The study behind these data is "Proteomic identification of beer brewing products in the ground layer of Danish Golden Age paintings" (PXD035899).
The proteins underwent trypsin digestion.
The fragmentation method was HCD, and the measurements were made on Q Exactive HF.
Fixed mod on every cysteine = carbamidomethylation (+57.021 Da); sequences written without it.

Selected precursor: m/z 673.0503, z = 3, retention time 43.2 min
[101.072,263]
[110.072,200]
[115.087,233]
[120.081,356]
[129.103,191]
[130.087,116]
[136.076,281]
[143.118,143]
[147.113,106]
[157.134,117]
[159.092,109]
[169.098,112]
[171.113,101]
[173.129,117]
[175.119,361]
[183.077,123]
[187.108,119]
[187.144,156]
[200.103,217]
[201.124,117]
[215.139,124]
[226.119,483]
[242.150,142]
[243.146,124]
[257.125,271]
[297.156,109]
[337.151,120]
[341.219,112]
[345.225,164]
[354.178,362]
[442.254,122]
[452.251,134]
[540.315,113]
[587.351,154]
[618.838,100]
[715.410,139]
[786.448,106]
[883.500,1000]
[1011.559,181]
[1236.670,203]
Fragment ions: 175.119 (y1 +R); 345.225 (y3 +GI); 587.351 (y5 +LE); 715.410 (y6 +Q); 786.448 (y7 +A); 883.500 (y8 +P); 442.254 (y8++); 1011.559 (y9 +Q); 1236.670 (y11 +PQ); 618.838 (y11++); 200.103 (b2 +AQ); 257.125 (b3 +G); 540.315 (b6 +LGI); 183.077 (b2-NH3); 143.118 (int(GL-CO)); 169.098 (int(PA)); 171.113 (int(GL)); 226.119 (int(QP)); 242.150 (int(IQ)); 297.156 (int(QPA)); 341.219 (int(GLGI)); 354.178 (int(QPQ)); 101.072 (immonium Q)
Suggested sequence: AQGLGIIQPQQPAQLEGIR (confidence 0.99)
Modified residues: none
Calculated mass: 2016.1116 Da
Mass error: +8.6 ppm
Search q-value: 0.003
Measured neutral mass: 2016.129 Da
Specificity: one end was not made by the enzyme